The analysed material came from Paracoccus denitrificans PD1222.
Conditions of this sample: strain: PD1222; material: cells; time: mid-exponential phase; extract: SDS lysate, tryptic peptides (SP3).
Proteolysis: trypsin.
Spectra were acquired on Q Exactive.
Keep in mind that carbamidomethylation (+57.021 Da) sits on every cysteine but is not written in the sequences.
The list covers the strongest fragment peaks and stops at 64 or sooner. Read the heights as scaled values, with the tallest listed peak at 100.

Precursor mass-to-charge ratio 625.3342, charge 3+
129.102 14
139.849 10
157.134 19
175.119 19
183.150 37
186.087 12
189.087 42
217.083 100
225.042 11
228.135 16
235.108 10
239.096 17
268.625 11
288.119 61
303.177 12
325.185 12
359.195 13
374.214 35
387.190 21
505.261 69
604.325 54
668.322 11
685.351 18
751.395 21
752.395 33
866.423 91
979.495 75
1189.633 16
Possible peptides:
* SEAVLANPLLDFVMAQR	very strong, 99%
Mods: none
Calculated mass: 1872.9768 Da
Precursor mass error: +2.1 ppm
Matched intensity: 78%
Backbone bonds with an ion: 12 of 16
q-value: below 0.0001
From protein: Beta-lactamase domain protein (Pden_2228, A1B476)
Protein's organism: Paracoccus denitrificans
Order not fixed by the main ion series: S1-E2, L5-N7, P8-L9
Peak identities:
* 175.119 = y1
* 303.177 = y2
* 374.214 = y3
* 505.261 = y4
* 604.325 = y5
* 751.395 = y6
* 866.423 = y7
* 979.495 = y8
* 1189.633 = y10
* 217.083 = b2
* 288.119 = b3
* 387.190 = b4
* 685.351 = b7
* 668.322 = b7-NH3
* 189.087 = a2
* 359.195 = a4
* 186.087 = int(AN)